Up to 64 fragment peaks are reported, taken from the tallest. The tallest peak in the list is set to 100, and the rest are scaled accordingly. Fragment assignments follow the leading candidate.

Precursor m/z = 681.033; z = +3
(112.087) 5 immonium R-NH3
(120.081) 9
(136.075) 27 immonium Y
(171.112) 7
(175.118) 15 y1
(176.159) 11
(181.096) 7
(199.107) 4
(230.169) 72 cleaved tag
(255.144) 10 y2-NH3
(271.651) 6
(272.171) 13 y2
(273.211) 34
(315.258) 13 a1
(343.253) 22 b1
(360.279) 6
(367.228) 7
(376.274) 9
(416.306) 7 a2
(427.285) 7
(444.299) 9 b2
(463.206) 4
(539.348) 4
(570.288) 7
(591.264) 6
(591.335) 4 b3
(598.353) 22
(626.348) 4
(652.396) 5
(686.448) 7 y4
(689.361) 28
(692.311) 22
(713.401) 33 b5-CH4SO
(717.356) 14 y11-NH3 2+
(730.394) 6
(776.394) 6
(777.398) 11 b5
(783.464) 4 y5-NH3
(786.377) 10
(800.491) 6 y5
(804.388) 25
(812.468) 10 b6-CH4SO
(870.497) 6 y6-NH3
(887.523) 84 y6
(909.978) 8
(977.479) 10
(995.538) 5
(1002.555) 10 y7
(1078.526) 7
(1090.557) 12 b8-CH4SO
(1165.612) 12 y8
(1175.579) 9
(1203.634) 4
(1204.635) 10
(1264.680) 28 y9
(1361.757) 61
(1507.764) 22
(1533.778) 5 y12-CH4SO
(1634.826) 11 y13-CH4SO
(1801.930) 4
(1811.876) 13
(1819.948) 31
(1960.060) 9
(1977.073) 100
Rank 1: (+229.16)-LTM(+15.99)ADVYDSNGK(+229.16)PR
Estimated confidence: confident
Runners-up: none close
Modified residues: a TMT 6/10/11-plex tag on the N-terminus, oxidation on M3 and a TMT 6/10/11-plex tag on K12 | Calculated mass: 2040.0716 Da | Intensity explained: 45% | Backbone bonds with an ion: 11 of 13 | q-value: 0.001 | Measured neutral mass: 2040.077 Da

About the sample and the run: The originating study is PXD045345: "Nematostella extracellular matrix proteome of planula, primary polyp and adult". The sample material stems from Nematostella vectensis. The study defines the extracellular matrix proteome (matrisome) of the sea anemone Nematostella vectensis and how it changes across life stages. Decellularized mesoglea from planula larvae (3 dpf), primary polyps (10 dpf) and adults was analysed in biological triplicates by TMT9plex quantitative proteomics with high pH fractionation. Digestion of the proteins employed trypsin. Recorded on Q Exactive.